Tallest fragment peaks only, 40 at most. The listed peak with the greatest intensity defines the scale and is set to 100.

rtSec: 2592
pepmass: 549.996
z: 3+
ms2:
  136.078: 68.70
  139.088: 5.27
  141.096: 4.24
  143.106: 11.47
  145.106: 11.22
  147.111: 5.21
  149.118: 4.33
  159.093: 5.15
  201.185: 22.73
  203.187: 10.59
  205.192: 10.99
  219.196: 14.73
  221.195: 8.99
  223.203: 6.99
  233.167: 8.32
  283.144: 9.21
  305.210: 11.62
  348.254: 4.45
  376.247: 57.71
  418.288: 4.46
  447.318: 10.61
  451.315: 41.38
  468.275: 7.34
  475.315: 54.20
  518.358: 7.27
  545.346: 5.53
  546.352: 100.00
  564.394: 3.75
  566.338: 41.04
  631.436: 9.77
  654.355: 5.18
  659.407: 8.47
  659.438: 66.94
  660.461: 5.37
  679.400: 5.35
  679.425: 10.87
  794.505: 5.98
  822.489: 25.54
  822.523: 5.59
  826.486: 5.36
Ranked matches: {"[iTRAQ8plex]-AVALYFIDK[iTRAQ8plex]": "99%"}
Modified residues: an iTRAQ 8-plex tag on the N-terminus and an iTRAQ 8-plex tag on K9; Formula: C65[13C]14H126N16[15N]2O19; Bond coverage: 8 of 8; Organism: Felis catus; Stretches of unproven order: none
Fragment annotation:
* 451.32 = y1 +K[iTRAQ8plex]
* 566.34 = y2 +D
* 679.43 = y3 +I
* 826.49 = y4 +F
* 376.25 = b1 +[iTRAQ8plex]-A
* 475.32 = b2 +V
* 546.35 = b3 +A
* 659.44 = b4 +L
* 348.25 = a1
* 447.32 = a2
* 518.36 = a3
* 631.44 = a4
* 305.21 = whole tag

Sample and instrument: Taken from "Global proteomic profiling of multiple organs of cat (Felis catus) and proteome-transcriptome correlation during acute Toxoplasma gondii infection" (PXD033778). Derived from Felis catus. Conditions of this sample: time: 7 days post-infection. Proteins were subjected to digestion with trypsin. Which instrument? TripleTOF 5600.